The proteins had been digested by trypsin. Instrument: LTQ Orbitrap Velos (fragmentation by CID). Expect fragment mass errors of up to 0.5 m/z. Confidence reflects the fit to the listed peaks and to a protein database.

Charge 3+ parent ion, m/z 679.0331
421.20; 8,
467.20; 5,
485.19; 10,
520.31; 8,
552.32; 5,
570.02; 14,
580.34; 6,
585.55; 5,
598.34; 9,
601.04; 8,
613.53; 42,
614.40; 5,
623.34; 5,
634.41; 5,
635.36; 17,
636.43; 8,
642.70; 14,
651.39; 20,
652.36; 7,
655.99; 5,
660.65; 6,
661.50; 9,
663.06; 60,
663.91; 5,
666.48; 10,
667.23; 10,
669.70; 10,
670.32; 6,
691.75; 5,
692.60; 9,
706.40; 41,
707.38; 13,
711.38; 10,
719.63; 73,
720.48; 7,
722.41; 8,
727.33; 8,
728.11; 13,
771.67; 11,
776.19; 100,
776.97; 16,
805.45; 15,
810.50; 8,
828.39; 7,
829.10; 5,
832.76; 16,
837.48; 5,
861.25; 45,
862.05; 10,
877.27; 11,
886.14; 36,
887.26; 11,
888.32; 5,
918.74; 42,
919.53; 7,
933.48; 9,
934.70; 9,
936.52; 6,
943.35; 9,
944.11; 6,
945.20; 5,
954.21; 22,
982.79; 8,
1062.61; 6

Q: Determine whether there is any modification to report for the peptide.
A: No, nothing to report.

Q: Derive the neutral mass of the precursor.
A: The expression (m/z − 1.00728) × 3 evaluates to 2034.077 Da.

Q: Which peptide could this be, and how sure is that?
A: AGADGLLLVSPYYNKPTQK
Certainty: near certain, 99%

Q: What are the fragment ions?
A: 467.20 b6-18; 485.19 b6; 570.02 y9^2+; 580.34 b7-18; 598.34 b7; 613.53 y10^2+; 663.06 y11^2+; 711.38 b8; 719.63 y12^2+; 776.19 y13^2+; 810.50 b9; 832.76 y14^2+; 861.25 y15^2+; 918.74 y16^2+; 954.21 y17^2+; 982.79 y18^2+

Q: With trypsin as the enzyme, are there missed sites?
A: None.